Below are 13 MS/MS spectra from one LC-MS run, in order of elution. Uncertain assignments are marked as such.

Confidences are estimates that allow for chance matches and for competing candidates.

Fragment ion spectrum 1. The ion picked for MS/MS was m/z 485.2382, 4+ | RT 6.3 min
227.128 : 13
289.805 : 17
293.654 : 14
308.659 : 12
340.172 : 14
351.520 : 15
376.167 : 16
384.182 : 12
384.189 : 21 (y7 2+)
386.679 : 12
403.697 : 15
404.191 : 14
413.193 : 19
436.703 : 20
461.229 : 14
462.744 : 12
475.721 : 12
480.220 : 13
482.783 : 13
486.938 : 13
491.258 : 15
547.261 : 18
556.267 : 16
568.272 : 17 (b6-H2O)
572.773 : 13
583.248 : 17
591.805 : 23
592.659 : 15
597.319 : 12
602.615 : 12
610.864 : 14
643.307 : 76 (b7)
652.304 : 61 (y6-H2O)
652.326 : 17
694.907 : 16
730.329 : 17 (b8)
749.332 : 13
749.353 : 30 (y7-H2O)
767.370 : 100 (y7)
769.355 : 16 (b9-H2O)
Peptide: SPKGSEGSGTSPVPDKSHSP
Probability correct: 60%

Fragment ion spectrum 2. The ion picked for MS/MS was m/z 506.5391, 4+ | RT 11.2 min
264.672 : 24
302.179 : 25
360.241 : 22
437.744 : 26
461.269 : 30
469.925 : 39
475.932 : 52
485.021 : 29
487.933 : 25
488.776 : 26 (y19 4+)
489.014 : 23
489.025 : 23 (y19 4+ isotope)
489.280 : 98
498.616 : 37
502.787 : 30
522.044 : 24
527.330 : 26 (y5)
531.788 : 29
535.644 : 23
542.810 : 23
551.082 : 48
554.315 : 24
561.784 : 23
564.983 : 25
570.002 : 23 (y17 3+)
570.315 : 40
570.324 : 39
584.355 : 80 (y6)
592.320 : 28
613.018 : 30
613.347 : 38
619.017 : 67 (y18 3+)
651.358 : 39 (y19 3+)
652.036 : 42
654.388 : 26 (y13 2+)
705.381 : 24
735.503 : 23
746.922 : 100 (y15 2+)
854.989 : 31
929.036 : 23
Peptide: APFSKGQPRGGVEKGPAALR
Probability correct: 90%
PTMs: none; Protein: Arginase-1 (Arg1, Q61176)

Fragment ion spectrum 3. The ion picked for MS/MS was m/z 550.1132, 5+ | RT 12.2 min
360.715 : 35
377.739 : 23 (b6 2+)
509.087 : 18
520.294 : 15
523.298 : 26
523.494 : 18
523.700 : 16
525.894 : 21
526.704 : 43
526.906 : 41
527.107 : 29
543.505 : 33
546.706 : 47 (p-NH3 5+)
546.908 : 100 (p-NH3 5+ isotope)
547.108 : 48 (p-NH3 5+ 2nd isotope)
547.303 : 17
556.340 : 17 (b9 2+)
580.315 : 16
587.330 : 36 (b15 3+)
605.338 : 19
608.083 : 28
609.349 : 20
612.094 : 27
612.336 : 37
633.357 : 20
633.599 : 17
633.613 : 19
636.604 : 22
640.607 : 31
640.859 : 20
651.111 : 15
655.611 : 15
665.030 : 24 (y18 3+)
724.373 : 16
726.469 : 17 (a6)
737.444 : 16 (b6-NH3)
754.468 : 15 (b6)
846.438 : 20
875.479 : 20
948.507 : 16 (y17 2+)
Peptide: KVRKNQPFLGYRGSQAESNRKLVA
Probability correct: 60%

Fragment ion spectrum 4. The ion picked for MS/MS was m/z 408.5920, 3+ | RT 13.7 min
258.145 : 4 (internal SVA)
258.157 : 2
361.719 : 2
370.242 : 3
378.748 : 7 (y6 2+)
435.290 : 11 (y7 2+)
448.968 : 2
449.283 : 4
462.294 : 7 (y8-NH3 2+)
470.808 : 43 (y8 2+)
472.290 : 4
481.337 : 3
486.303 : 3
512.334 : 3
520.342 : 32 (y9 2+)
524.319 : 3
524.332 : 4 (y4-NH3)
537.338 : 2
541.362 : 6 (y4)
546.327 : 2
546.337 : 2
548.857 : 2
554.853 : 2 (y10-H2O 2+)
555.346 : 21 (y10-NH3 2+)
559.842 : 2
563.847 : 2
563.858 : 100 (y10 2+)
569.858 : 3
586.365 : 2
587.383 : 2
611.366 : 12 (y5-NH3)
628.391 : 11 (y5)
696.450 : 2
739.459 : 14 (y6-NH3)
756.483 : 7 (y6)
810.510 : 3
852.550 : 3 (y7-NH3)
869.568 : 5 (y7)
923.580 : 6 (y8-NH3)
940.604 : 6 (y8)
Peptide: PSVALKSPRLR
Probability correct: 99%
PTMs: none; Protein: Sterol carrier protein 2 (Scp2, P32020)

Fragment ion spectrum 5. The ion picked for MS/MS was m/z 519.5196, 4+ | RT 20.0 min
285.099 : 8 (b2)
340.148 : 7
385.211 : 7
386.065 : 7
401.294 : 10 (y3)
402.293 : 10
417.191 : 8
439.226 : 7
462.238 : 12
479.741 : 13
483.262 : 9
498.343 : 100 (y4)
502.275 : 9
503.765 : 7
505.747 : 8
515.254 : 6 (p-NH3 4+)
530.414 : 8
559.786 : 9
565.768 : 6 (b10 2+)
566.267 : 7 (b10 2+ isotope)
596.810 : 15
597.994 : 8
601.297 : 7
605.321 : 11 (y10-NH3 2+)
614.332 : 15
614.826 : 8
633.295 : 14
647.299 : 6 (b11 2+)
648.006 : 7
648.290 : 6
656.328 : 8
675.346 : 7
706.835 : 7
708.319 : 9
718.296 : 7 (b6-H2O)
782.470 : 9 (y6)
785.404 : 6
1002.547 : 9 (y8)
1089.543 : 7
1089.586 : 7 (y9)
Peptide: M(ox)HHQSVLHSGYFHPLLR
Probability correct: 90%
PTMs: oxidation on M1; Protein: Delta-aminolevulinic acid dehydratase (Alad, P10518)

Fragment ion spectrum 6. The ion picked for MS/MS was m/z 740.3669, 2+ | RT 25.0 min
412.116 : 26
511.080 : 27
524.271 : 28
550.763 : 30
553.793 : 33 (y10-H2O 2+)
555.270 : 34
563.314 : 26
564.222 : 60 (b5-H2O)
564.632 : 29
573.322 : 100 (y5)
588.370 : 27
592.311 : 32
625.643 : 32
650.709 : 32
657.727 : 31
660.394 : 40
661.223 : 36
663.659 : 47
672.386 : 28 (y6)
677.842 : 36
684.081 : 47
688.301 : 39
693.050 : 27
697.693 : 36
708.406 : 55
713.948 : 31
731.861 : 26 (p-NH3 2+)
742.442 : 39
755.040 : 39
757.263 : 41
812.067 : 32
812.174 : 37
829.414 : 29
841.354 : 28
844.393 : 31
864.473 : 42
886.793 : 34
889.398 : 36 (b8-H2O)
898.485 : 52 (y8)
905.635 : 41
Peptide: EPEPEPEVPDTKL
Probability correct: 90%
PTMs: none; Protein: Small ribosomal subunit protein uS5m (Mrps5, Q99N87)

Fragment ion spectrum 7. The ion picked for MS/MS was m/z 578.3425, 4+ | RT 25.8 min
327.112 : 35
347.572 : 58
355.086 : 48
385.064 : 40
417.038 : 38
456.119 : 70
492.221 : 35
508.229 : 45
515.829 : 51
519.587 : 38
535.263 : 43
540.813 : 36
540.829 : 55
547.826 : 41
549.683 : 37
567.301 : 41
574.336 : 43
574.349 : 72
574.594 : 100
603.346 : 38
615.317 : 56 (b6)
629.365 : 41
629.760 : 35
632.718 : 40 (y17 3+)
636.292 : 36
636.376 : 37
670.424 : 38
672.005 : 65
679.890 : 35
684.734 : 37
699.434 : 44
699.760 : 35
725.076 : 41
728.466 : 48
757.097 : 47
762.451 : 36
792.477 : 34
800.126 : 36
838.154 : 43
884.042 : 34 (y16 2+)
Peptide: NTAKEALEAAKRLNAKEIVLK
Probability correct: 60%

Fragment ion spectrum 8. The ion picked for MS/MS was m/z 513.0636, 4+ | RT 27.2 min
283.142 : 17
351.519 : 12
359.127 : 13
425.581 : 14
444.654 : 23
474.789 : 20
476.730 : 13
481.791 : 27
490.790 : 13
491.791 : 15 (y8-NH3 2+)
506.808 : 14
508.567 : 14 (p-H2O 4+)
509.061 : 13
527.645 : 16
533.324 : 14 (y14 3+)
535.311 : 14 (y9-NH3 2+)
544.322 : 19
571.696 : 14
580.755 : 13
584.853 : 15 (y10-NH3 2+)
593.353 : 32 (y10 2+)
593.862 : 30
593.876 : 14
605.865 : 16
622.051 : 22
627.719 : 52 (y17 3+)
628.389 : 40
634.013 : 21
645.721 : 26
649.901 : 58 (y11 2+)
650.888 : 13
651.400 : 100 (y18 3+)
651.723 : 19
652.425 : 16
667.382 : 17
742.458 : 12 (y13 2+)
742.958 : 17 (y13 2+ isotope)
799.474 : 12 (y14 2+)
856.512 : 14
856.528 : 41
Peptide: PAGILNGKLVSAQIRDRLK
Probability correct: 90%
PTMs: none; Protein: C-1-tetrahydrofolate synthase, cytoplasmic (Mthfd1, Q922D8)

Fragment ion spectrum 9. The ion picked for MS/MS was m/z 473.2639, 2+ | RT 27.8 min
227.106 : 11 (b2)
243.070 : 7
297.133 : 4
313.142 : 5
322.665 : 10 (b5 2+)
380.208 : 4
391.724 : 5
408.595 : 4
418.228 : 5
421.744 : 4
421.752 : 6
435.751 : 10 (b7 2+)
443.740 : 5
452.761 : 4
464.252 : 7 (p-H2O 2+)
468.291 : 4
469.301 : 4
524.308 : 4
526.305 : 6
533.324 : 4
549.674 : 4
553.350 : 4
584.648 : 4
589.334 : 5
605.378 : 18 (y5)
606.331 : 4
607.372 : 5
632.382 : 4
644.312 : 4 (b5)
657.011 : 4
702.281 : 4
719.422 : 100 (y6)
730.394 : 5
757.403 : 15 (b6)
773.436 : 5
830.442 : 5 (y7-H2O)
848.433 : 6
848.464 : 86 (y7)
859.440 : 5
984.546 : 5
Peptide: PENFRLLG
Probability correct: 99%
PTMs: none

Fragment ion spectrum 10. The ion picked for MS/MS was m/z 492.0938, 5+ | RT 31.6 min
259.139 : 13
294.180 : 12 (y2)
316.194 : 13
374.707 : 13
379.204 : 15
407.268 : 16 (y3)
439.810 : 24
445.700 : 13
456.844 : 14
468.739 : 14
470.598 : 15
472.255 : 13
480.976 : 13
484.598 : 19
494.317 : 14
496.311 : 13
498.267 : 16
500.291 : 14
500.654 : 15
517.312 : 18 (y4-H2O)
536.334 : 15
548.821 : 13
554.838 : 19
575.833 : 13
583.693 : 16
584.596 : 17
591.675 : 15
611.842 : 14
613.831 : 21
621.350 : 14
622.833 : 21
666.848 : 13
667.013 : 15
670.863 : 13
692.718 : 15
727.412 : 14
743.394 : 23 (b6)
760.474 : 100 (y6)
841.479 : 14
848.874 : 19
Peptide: NLQHLHITGNKVDILPKQLFK
Probability correct: 60%

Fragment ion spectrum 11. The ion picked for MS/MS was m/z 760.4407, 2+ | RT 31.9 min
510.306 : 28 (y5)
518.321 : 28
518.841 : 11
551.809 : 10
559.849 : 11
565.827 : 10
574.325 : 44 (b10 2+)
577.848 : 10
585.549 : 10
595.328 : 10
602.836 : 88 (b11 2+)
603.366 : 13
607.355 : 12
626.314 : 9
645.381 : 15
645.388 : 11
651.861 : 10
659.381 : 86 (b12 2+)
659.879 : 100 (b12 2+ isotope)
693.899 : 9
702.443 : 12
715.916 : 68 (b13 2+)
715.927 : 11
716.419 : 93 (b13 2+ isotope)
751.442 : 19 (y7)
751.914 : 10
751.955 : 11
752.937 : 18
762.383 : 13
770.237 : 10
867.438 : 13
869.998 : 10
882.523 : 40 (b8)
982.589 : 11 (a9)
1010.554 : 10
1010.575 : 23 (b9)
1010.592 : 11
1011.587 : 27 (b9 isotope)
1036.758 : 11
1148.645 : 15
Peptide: GPRPVVYLQHGLLA
Probability correct: 98%
PTMs: none; Protein: Lysosomal acid lipase/cholesteryl ester hydrolase (Lipa, Q9Z0M5)

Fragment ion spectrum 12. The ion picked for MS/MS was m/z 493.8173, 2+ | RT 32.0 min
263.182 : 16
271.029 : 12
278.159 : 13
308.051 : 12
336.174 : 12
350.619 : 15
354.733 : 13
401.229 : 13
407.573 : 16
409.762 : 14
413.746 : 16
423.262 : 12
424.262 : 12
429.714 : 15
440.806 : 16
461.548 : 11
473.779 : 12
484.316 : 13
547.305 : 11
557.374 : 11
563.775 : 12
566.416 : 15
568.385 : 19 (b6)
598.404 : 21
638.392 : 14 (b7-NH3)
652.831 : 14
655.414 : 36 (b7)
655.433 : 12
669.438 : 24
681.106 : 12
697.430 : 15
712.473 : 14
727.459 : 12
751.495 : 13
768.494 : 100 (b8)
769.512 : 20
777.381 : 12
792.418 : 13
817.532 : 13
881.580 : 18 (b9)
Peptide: VAKVGISLLS
Probability correct: 90%
PTMs: none; Protein: Transmembrane protein 14C (Tmem14c, Q9CQN6)

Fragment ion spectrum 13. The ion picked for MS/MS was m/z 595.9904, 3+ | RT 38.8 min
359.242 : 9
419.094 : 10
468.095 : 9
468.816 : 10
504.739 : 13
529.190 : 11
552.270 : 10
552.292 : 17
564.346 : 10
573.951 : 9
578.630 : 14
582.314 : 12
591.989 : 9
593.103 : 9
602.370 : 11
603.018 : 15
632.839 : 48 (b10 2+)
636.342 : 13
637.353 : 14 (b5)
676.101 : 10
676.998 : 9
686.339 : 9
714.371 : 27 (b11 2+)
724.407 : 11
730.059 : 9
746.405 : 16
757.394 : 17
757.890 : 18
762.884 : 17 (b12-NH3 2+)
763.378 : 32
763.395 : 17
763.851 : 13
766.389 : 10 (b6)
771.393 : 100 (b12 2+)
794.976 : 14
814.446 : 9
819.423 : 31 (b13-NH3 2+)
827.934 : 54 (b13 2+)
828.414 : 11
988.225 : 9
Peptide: RFYLGEKLQEYNIL
Probability correct: 90%
PTMs: none; Protein: FAD-dependent oxidoreductase domain-containing protein 1 (Foxred1, Q3TQB2)

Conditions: The sample was taken from Mus musculus. The sample: material: liver; extract: endogenous peptide extract. No protease was used to prepare these peptides. The mass spectrometer used for acquisition was timsTOF HT.